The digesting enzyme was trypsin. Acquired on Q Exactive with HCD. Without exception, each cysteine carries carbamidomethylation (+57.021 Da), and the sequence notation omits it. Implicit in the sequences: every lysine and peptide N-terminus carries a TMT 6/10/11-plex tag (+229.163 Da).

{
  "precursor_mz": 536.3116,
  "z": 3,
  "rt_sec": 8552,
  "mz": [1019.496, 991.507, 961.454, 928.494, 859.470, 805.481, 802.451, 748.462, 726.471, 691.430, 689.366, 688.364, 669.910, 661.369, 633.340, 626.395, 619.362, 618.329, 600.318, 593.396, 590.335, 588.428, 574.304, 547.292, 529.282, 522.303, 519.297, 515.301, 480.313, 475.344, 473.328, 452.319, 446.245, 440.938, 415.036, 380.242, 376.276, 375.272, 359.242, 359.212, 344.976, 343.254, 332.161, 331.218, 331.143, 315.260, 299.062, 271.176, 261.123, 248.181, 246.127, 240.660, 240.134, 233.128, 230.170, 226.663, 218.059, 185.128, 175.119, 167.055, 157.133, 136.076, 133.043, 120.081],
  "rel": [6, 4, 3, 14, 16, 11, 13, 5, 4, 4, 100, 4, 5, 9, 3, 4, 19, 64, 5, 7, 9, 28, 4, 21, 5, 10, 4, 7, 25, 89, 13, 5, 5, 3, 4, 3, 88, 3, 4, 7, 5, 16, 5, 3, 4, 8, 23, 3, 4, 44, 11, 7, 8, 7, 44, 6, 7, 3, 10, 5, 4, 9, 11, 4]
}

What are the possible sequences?
ESTAALGCLVK - 0.99

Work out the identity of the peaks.
y1 at 376.276, y2 at 475.344, y3 at 588.428, y4 at 748.462, y5 at 805.481, b1 at 359.212, b2 at 446.245, b3 at 547.292, b4 at 618.329, b5 at 689.366, b6 at 802.451, b7 at 859.470, b8 at 1019.496, b3-H2O at 529.282, b4-H2O at 600.318, a1 at 331.218, a3 at 519.297, a4 at 590.335, a5 at 661.369, a8 at 991.507, int AL-CO at 157.133, int AL at 185.128, int GC at 218.059, int LGC at 331.143, immonium C(cam) at 133.043, tag ion at 230.170